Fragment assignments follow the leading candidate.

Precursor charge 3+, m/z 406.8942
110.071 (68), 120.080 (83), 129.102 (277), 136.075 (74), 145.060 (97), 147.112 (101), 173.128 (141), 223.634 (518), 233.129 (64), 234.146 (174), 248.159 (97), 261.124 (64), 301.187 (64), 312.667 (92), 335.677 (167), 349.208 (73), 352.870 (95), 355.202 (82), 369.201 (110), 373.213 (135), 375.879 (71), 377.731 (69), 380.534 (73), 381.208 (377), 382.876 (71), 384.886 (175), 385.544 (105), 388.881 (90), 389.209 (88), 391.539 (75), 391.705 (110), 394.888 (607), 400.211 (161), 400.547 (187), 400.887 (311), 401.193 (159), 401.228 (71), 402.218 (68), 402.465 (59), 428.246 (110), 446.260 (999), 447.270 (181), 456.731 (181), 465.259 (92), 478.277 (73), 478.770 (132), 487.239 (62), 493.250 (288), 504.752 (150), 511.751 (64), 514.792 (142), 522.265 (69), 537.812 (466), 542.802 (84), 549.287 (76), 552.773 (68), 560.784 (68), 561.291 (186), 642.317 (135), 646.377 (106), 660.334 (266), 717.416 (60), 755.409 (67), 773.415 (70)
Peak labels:
129.10 y1-H2O
145.06 b2
147.11 y1
223.63 y4++
248.16 y2
349.21 y3
400.89 parent-H2O+++
428.25 y4-H2O
446.26 y4
478.28 y9-H2O++
478.77 y9-NH3++
537.81 y10++
642.32 b7-H2O
646.38 y6
660.33 b7
717.42 y7
755.41 b8-H2O
773.42 b8
Putative IDs:
  GSTQKASLPTTK, 99%
Elemental formula: C51H91N15O19
Theoretical neutral mass: 1217.6616 Da
Explained intensity: 41%
Bonds covered: 8 of 11
Order taken from the database: G1-S2, T3-K5

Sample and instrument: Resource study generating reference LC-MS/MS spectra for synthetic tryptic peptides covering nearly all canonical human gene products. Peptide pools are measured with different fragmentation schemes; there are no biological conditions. Conditions of this sample: run type: standard. The experiment used HCD for fragmentation. Material: synthetic peptides.